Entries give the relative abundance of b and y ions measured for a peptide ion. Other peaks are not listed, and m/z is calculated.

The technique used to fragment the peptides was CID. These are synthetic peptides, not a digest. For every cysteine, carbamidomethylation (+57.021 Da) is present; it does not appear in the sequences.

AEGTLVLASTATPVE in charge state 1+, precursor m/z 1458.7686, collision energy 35
1115.594   100 = b12
1311.715   29 = b14
1014.547   23 = b11
755.430   14 = b8
888.467   13 = y9
943.509   13 = b10
842.462   10 = b9
684.393   9 = b7
775.383   8 = y8
704.346   5 = y7
1258.689   4 = y13
987.536   3 = y10
1212.647   3 = b13
571.309   3 = b6
1100.620   2 = y11
617.314   1 = y6
445.229   1 = y4
472.240   1 = b5
1387.731   1 = y14
516.266   1 = y5
1201.667   1 = y12

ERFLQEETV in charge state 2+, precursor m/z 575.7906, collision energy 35
517.251   100 = b8++
932.447   17 = b7
674.362   14 = b5
477.219   13 = y4
546.303   12 = b4
219.134   10 = y2
803.405   6 = b6
466.727   6 = b7++
1033.495   6 = b8
348.177   5 = y3
605.278   4 = y5
865.430   4 = y7
286.151   4 = b2
433.219   3 = b3
511.269   2 = y8++
402.206   2 = b6++
1021.531   1 = y8
718.362   1 = y6

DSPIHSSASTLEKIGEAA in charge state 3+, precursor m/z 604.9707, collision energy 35
826.910   100 = b16++
717.378   84 = y7
862.429   67 = b17++
548.767   55 = b11++
762.389   48 = b15++
588.335   32 = y6
733.878   27 = b14++
677.336   22 = b13++
492.225   19 = b10++
805.923   19 = y16++
830.462   18 = y8
545.293   16 = y11++
466.258   14 = y9++
724.326   13 = b7
415.735   13 = y8++
613.288   13 = b12++
509.774   12 = y10++
460.240   11 = y5
983.443   9 = b10
795.363   9 = b8
550.262   9 = b5
757.396   9 = y15++
882.395   7 = b9
700.854   6 = y14++
413.203   5 = b4
347.156   5 = y4
300.119   4 = b3
441.701   4 = b9++
931.509   4 = y9
632.325   4 = y13++
290.135   4 = y3
637.294   4 = b6
203.066   4 = b2
849.439   4 = y17++
1096.527   3 = b11
398.185   3 = b8++
1225.570   3 = b12
359.193   2 = y7++
1018.542   1 = y10
319.151   1 = b6++
1089.579   1 = y11

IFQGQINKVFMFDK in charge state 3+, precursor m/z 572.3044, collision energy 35
727.877   100 = y12++
663.847   32 = y11++
801.411   30 = y13++
801.425   30 = b7
687.317   12 = y5
687.382   12 = b6
261.160   8 = b2
540.249   7 = y4
514.765   5 = y8++
514.798   5 = b9++
389.218   3 = b3
786.385   3 = y6
457.744   2 = y7++
262.140   2 = y2
784.900   2 = b13++
446.240   2 = b4
409.208   2 = y3
465.264   1 = b8++
635.337   1 = y10++
929.520   1 = b8
344.162   1 = y5++
653.852   1 = b11++
1028.523   1 = y8
1028.589   1 = b9
588.332   1 = b10++
393.696   1 = y6++
914.480   1 = y7
1141.607   1 = y9
1175.657   1 = b10
1326.688   1 = y11
205.108   1 = y3++
574.298   1 = b5

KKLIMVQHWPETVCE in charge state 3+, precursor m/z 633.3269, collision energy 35
795.945   100 = b13++
875.960   47 = b14++
308.091   15 = y2
746.411   10 = b12++
885.439   6 = y14++
695.887   6 = b11++
582.839   2 = b9++
821.392   2 = y13++
734.303   2 = y6
489.799   1 = b8++
407.159   1 = y3
614.406   1 = b5
508.207   1 = y4
708.308   1 = y11++
764.850   1 = y12++
593.253   1 = y9++
483.365   1 = b4
357.241   1 = b6++
713.474   1 = b6
841.533   1 = b7
920.382   1 = y7
529.224   1 = y8++
1164.671   1 = b9
421.270   1 = b7++
642.788   1 = y10++
370.281   1 = b3
978.592   1 = b8
1057.441   1 = y8
242.186   1 = b4++
637.250   1 = y5
257.197   1 = b2
1185.499   1 = y9
1284.568   1 = y10
1390.766   1 = b11
1491.814   1 = b12

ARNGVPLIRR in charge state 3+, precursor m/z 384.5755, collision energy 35
327.724   100 = y5++
498.278   83 = b5
462.791   41 = y8++
175.119   39 = y1
489.304   34 = b9++
444.304   24 = y3
405.769   20 = y7++
399.210   19 = b4
342.188   15 = b3
654.441   14 = y5
354.711   12 = b7++
298.169   12 = b6++
331.220   11 = y2
228.146   10 = b2
377.258   9 = y6++
557.388   8 = y4
708.415   6 = b7
222.656   5 = y3++
411.253   4 = b8++
279.198   3 = y4++
200.109   3 = b4++
249.643   3 = b5++
595.331   3 = b6
821.499   3 = b8
166.114   2 = y2++
753.509   1 = y6

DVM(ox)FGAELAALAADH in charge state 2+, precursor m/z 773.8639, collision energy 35
666.816   100 = y13++
597.299   81 = y6
668.336   76 = y7
1134.550   72 = b11
910.463   65 = y9
1038.521   63 = y11
413.178   62 = y4
950.429   60 = b9
1021.466   55 = b10
526.262   47 = y5
1185.590   47 = y12
879.392   45 = b8
1205.587   40 = b12
637.265   31 = b6
981.500   25 = y10
781.420   25 = y8
342.141   25 = y3
362.138   24 = b3
566.228   13 = b5
509.206   11 = b4
1276.624   10 = b13
271.104   8 = y2
716.350   7 = y14++
1332.625   4 = y13
391.214   4 = y8++
1391.651   3 = b14
766.308   2 = b7
491.254   1 = y10++
593.299   1 = y12++

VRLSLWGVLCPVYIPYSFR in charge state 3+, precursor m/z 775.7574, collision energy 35
669.336   100 = y5
1141.604   82 = y9
651.321   62 = y10++
945.483   46 = y7
1184.661   33 = b10
782.420   30 = y6
1024.630   29 = b9
911.546   24 = b8
707.863   12 = y11++
1301.635   11 = y10
690.895   10 = b12++
755.456   10 = b6
641.360   10 = b11++
512.819   8 = b9++
812.478   7 = b7
1044.551   7 = y8
335.171   7 = y5++
473.245   6 = y7++
456.277   6 = b8++
456.293   6 = b4
569.377   4 = b5
1002.542   4 = b17++
409.219   4 = y3
757.397   4 = y12++
878.948   3 = y14++
391.713   3 = y6++
877.495   3 = b15++
1380.782   2 = b12
1656.929   2 = b14
785.908   2 = y13++
1414.719   1 = y11
322.187   1 = y2
369.261   1 = b3
935.490   1 = y15++
256.177   1 = b2
1543.845   1 = b13
1281.714   1 = b11
1113.598   1 = y18++
378.232   1 = b6++
286.645   1 = y4++
285.192   1 = b5++

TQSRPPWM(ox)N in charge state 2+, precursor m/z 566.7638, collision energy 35
500.737   100 = b8++
473.247   53 = b4
660.281   46 = y5
903.414   40 = y7
230.114   17 = b2
452.211   14 = y7++
1000.467   10 = b8
853.432   7 = b7
466.175   4 = y3
816.382   4 = y6
280.096   4 = y2
427.219   3 = b7++
516.240   3 = y8++
317.146   2 = b3
667.352   2 = b6
237.127   1 = b4++
570.299   1 = b5
285.653   1 = b5++
334.180   1 = b6++

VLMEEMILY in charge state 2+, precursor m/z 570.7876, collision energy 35
959.494   100 = b8
846.410   45 = b7
539.290   38 = y4
182.081   34 = y1
295.165   23 = y2
733.326   20 = b6
408.249   13 = y3
602.285   10 = b5
473.243   10 = b4
344.200   6 = b3
668.332   4 = y5
213.160   3 = b2
797.375   2 = y6
1041.500   1 = y8
928.415   1 = y7

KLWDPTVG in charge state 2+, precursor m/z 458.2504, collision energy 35
420.734   100 = b7++
741.393   65 = b6
543.293   28 = b4
373.208   23 = y4
488.235   22 = y5
428.266   21 = b3
175.108   14 = y2
674.314   5 = y6
840.461   5 = b7
371.200   4 = b6++
242.186   3 = b2
640.345   1 = b5
276.155   1 = y3
787.398   1 = y7
272.150   1 = b4++

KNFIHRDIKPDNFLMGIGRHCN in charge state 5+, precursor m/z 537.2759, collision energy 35
643.005   100 = b16+++
643.273   100 = y5
765.851   52 = y13++
472.713   42 = y8++
659.811   40 = y11++
456.246   31 = b7++
455.586   27 = b11+++
512.788   26 = b8++
602.789   23 = y10++
813.378   23 = y7
813.431   23 = b13++
580.318   23 = b14+++
529.255   18 = y9++
407.193   17 = y7++
576.835   17 = b9++
493.600   16 = b12+++
796.458   15 = b6
797.427   15 = b20+++
623.998   15 = b15+++
629.638   15 = y16+++
293.091   13 = y2
751.741   13 = b19+++
739.897   12 = b12++
553.601   10 = y14+++
699.707   10 = b18+++
625.362   10 = b10++
717.324   10 = y12++
944.419   9 = y8
756.357   9 = y6
586.251   9 = y4
765.053   9 = y19+++
727.358   9 = y18+++
398.732   7 = b6++
503.298   7 = b4
682.875   7 = b11++
378.682   6 = y6++
478.552   5 = y12+++
440.210   5 = y11+++
680.700   5 = b17+++
681.672   5 = y17+++
430.150   5 = y3
390.214   4 = b3
322.140   4 = y5++
417.244   4 = b10+++
384.893   4 = b9+++
869.973   3 = b14++
911.485   3 = b7
1024.569   3 = b8
353.173   2 = y9+++
964.004   2 = b16++
402.195   2 = y10+++
243.145   2 = b2
342.194   2 = b8+++
935.493   1 = b15++
252.152   1 = b4++
886.440   1 = y15++
214.124   1 = b5+++
266.157   1 = b6+++
304.500   1 = b7+++
315.478   1 = y8+++
1057.503   1 = y9
320.682   1 = b5++
850.771   1 = b21+++
215.096   1 = y5+++
215.579   1 = y3++
1049.057   1 = b18++
196.089   1 = y4+++
1020.546   1 = b17++
1022.004   1 = y17++
1152.664   1 = b9
1090.534   1 = y18++
1625.855   1 = b13
1204.571   1 = y10
1530.694   1 = y13
1220.610   1 = y20++
1318.614   1 = y11

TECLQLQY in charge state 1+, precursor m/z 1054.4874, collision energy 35
873.413   100 = b7
745.355   79 = b6
632.271   26 = b5
824.397   26 = y6
551.282   7 = y4
504.212   7 = b4
664.366   4 = y5
391.128   4 = b3
953.440   1 = y7
310.140   1 = y2
423.224   1 = y3